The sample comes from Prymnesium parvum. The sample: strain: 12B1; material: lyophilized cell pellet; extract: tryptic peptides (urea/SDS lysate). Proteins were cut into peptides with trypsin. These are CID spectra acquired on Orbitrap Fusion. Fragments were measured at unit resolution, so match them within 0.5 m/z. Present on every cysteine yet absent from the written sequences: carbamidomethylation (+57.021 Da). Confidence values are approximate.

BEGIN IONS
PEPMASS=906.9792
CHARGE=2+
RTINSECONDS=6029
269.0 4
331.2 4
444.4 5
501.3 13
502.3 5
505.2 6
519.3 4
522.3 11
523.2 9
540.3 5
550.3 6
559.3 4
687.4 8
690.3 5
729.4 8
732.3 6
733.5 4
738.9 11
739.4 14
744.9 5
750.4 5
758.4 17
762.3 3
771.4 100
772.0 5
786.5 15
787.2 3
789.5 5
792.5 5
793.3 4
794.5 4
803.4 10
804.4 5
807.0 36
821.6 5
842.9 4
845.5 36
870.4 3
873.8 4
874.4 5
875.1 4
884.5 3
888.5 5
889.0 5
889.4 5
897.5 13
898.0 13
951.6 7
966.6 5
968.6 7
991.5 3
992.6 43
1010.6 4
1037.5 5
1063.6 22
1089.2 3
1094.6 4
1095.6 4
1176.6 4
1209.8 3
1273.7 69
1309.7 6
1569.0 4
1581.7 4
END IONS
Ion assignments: 331.2 y3 | 444.4 y4 | 559.3 y5 | 687.4 y6 | 758.4 y7 | 845.5 y8 | 992.6 y9 | 1063.6 y10 | 1176.6 y11 | 1273.7 y12 | 771.4 y15²⁺ | 807.0 y16²⁺ | 540.3 b6 | 750.4 b8 | 821.6 b9 | 968.6 b10 | 1581.7 b16 | 522.3 b6-H2O | 732.3 b8-H2O | 803.4 b9-H2O | 951.6 b10-NH3 | 1037.5 b11-H2O | 898.0 p-H2O²⁺
ID: LSAPGNPLAFSAQDIVGR - 99%
Calculated monoisotopic mass: 1811.9530 Da; Error: -5.0 ppm; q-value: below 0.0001; Neutral mass: 1811.944 Da; Stretches of unproven order: L1-S2, P4-N6, G17-R18